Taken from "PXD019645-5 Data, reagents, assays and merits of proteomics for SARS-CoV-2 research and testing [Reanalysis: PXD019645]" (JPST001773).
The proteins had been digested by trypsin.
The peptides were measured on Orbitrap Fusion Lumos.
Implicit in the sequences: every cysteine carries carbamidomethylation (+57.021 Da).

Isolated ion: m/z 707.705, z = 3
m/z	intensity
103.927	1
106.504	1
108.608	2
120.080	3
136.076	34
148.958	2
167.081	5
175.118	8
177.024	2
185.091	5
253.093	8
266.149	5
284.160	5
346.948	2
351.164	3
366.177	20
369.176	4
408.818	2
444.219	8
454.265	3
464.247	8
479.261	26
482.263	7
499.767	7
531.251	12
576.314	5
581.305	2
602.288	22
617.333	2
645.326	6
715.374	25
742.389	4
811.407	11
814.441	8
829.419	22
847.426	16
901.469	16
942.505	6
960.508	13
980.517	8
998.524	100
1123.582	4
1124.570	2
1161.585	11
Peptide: DHILPPSSIYPSVLASGPDR, 0.99
PTMs: none; Chemical formula: C95H149N25O30; Calculated mass: 2120.0902 Da; Intensity explained: 90%; Cleavages seen: 14 of 19; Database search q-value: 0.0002; Measured neutral mass: 2120.093 Da; Stretches of unproven order: D1-H2, P6-S8, G17-D19
Explained peaks:
103.927	1	unassigned
106.504	1	unassigned
108.608	2	unassigned
120.080	3	unassigned
136.076	34	immonium Y
148.958	2	unassigned
167.081	5	PS-H2O internal
175.118	8	y1
177.024	2	unassigned
185.091	5	PS internal
253.093	8	b2
266.149	5	PSV-H2O internal
284.160	5	PSV internal
346.948	2	unassigned
351.164	3	unassigned
366.177	20	b3
369.176	4	PPSS internal
408.818	2	unassigned
444.219	8	y4
454.265	3	unassigned
464.247	8	unassigned
479.261	26	b4
482.263	7	PPSSI internal
499.767	7	y10++
531.251	12	y5
576.314	5	b5
581.305	2	unassigned
602.288	22	y6
617.333	2	unassigned
645.326	6	b12-H2O++
715.374	25	y7
742.389	4	b7-H2O
811.407	11	unassigned
814.441	8	y8
829.419	22	b8-H2O
847.426	16	b8
901.469	16	y9
942.505	6	b9-H2O
960.508	13	b9
980.517	8	y10-H2O
998.524	100	y10
1123.582	4	b10
1124.570	2	unassigned
1161.585	11	y11